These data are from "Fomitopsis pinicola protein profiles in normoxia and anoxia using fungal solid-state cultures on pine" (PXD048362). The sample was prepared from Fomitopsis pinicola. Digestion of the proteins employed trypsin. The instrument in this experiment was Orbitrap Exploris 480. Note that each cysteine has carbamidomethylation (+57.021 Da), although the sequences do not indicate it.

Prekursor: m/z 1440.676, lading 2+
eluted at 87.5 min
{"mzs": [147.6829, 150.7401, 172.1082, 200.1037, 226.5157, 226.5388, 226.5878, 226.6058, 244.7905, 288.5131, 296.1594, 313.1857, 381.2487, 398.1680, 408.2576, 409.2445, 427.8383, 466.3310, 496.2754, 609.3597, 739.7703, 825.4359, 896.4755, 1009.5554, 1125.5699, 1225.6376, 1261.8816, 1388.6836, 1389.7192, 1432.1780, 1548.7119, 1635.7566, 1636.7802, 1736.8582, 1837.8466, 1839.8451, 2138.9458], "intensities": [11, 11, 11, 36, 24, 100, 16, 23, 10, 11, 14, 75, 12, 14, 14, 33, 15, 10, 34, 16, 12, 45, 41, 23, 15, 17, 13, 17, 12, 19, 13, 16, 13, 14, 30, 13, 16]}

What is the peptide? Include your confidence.
- QAILSETGGGETTSCYTDLASELSYVK (confidence 0.99)

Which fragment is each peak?
mz,ion
409.2445,y3
496.2754,y4
609.3597,y5
825.4359,y7
896.4755,y8
1009.5554,y9
1225.6376,y11
1388.6836,y12
1548.7119,y13
1635.7566,y14
1837.8466,y16
200.1037,b2
313.1857,b3
296.1594,b3-NH3
408.2576,b4-H2O
172.1082,a2
1432.1780,precursor-NH3^2+

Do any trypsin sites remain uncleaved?
No missed sites.

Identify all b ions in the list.
b2 and b3.

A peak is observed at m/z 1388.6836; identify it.
The m/z 1388.6836 peak is y12, meaning the last 12 residues (YTDLASELSYVK), charge 1+.